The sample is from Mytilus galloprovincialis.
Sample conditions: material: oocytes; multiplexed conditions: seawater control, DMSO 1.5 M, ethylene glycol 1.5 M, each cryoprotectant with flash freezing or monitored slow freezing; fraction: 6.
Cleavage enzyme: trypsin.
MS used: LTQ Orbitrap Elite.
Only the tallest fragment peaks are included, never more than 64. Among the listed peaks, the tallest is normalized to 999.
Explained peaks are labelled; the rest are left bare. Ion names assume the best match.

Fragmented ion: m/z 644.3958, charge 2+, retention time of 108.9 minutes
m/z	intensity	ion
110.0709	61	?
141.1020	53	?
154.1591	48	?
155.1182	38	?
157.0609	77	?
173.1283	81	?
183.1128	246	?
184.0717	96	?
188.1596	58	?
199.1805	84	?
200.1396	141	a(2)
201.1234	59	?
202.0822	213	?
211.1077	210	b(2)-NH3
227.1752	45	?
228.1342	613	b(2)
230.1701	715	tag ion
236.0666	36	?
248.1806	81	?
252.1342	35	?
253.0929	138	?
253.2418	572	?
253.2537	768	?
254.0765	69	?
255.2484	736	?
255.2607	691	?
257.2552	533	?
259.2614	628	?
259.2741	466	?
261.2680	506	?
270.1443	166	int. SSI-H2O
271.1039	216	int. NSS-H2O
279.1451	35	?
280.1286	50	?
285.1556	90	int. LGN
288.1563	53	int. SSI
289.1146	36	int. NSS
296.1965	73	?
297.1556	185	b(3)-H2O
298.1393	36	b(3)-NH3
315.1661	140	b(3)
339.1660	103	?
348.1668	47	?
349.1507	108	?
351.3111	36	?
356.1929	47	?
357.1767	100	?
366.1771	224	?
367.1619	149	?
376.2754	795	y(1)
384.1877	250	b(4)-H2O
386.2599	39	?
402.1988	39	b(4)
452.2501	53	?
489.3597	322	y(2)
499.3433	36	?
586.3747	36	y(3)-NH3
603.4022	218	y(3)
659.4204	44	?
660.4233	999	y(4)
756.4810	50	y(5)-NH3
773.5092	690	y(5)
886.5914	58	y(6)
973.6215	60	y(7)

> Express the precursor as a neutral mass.
Take the m/z, subtract 1.00728, multiply what remains by 2, and you get 1286.777 Da.

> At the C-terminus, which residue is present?
Lysine (K).

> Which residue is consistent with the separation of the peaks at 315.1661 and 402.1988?
The residue mass of serine (S) is 87.0320, which matches the gap of 87.0327.

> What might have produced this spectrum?
LNSSILGNIK(tmt)
Assignment confidence: high
Runners-up: -

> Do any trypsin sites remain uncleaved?
No missed cleavages.

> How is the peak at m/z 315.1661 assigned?
m/z 315.1661 = b(3); the first 3 residues (LNS), charge 1+.